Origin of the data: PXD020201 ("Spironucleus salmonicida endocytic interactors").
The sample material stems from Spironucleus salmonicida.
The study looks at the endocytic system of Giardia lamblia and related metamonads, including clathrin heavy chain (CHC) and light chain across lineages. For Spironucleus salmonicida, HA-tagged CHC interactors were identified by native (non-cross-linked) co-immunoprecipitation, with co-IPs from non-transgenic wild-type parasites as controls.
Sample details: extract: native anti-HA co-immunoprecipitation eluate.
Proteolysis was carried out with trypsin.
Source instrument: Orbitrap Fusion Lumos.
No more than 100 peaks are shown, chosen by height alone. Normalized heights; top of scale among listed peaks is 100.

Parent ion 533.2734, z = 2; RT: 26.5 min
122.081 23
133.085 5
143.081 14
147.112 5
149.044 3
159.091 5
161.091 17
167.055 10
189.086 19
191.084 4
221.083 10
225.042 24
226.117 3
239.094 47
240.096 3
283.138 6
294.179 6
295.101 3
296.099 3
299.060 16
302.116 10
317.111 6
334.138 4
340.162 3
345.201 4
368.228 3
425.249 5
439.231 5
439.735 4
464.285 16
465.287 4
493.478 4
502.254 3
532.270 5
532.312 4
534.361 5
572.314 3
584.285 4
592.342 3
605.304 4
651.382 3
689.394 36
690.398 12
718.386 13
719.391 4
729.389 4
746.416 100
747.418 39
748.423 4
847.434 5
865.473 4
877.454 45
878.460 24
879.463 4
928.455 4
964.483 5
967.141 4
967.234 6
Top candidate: TSMGPQGLFK
How sure: 99%
Alternatives: nothing close
PTMs: none; Formula: C47H76N12O14S; Explained intensity: 59%; Backbone bonds with an ion: 8 of 9; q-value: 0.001; Source protein: CCT-theta (SS50377_13452, V6M0I9); Protein's organism: Spironucleus salmonicida; Stretches of unproven order: G7-L8
Assignments: y1 at 147.11; a2 at 161.09; b2 at 189.09; internal PQ at 226.12; internal GPQ at 283.14; y2 at 294.18; b3-H2O at 302.12; internal GPQG at 340.16; y6++ at 345.20; y8++ at 439.23; y8++ 13C at 439.74; y4 at 464.29; y4 13C at 465.29; y5 at 592.34; y6 at 689.39; y6 13C at 690.40; y7-NH3 at 729.39; y7 at 746.42; y7 13C at 747.42; y7 13C2 at 748.42; y8 at 877.45; y8 13C at 878.46; y8 13C2 at 879.46; y9 at 964.48